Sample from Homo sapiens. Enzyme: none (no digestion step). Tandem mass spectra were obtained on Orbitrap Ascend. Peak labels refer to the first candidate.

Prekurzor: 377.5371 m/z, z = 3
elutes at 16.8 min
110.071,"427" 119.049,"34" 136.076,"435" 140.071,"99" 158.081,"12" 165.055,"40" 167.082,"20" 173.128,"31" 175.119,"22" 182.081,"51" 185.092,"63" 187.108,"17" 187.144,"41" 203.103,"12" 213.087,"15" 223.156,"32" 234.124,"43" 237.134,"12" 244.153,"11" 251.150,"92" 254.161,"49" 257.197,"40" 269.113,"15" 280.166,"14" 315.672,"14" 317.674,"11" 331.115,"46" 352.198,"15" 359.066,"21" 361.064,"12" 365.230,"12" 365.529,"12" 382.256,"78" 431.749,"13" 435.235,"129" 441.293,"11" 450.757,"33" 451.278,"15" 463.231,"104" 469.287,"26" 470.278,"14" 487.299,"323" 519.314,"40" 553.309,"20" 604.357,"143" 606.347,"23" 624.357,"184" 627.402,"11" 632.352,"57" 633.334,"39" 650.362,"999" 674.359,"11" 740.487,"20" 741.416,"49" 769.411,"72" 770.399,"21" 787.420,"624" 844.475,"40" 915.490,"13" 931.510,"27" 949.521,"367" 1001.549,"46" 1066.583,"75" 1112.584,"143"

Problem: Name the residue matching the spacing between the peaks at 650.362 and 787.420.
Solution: The gap equals 137.058 and corresponds to histidine (H), which has a residue mass of 137.059.

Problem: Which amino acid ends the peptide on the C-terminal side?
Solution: Tyrosine (Y)

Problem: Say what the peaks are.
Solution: {"650.362": "y5", "787.420": "y6", "136.076": "imm. Y", "110.071": "imm. H", "949.521": "b8", "463.231": "b4-H2O", "251.150": "int. IH", "382.256": "int. PRK", "769.411": "y6-H2O", "632.352": "y5-H2O", "182.081": "y1", "254.161": "int. PR", "1001.549": "y8", "519.314": "int. HPRK", "844.475": "b7-H2O", "633.334": "y5-NH3", "450.757": "y7++", "223.156": "int. IH-CO", "931.510": "b8-H2O", "469.287": "int. PRKS", "770.399": "y6-NH3", "553.309": "y4", "352.198": "int. TIH", "269.113": "y2", "213.087": "b2-H2O", "431.749": "b7++", "203.103": "a2"}

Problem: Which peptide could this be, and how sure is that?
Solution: ETIHPRKSY
Estimated confidence: 99%
Other candidates: none in contention

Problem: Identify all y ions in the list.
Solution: y1, y2, y4, y5, y6, y7 and y8.

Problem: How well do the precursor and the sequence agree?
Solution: We calculate m/z 377.5366, so the error is +1.3 ppm.

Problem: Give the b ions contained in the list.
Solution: b7 and b8.